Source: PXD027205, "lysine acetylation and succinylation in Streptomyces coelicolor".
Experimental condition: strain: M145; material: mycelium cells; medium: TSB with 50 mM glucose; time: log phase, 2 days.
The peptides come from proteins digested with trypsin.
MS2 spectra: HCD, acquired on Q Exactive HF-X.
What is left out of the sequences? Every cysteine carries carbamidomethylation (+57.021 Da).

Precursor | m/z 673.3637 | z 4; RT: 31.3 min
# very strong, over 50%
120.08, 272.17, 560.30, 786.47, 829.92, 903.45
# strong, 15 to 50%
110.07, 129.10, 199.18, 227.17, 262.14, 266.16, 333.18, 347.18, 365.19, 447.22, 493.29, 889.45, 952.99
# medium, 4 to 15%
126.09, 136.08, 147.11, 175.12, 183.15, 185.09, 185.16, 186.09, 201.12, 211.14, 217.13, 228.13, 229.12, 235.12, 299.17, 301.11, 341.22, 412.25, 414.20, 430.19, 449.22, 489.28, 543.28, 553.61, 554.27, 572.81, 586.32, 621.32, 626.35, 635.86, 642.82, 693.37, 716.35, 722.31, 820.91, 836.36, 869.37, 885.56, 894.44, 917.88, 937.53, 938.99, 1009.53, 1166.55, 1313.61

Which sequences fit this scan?
1. GK(ac)HKPIYAPHVDTGDFVIIINADK: 0.98

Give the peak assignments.
110.07 -> immonium H | 120.08 -> immonium F | 126.09 -> immonium K(ac)-NH3 | 129.10 -> y1-H2O+ | 136.08 -> immonium Y | 147.11 -> y1+ | 183.15 -> int PI-CO | 186.09 -> int NA | 199.18 -> int II-CO | 211.14 -> int PI | 227.17 -> int II | 228.13 -> b2+ | 235.12 -> int PH | 262.14 -> y2+ | 266.16 -> int HK | 299.17 -> int INA | 301.11 -> int NAD | 333.18 -> y3+ | 341.22 -> int IIN | 347.18 -> b3-H2O+ | 365.19 -> b3+ | 412.25 -> int IINA | 414.20 -> int INAD | 430.19 -> y4-NH3+ | 447.22 -> y4+ | 449.22 -> int PHVD | 493.29 -> b4+ | 543.28 -> y5-NH3+ | 553.61 -> b15+++ | 560.30 -> y5+ | 586.32 -> b10++ | 635.86 -> b11++ | 693.37 -> b12++ | 786.47 -> y7+ | 820.91 -> b15-H2O++ | 829.92 -> b15++ | 894.44 -> b16-H2O++ | 903.45 -> b16++ | 937.53 -> b8+ | 952.99 -> b17++ | 1009.53 -> b18++

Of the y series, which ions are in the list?
y1, y2, y3, y4, y5 and y7.

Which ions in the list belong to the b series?
b2, b3, b4, b8, b10, b11, b12, b15, b16, b17 and b18.

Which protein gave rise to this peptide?
Large ribosomal subunit protein uL13 (rplM, Q53874), residues 38 to 61.

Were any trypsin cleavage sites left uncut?
Count: 0.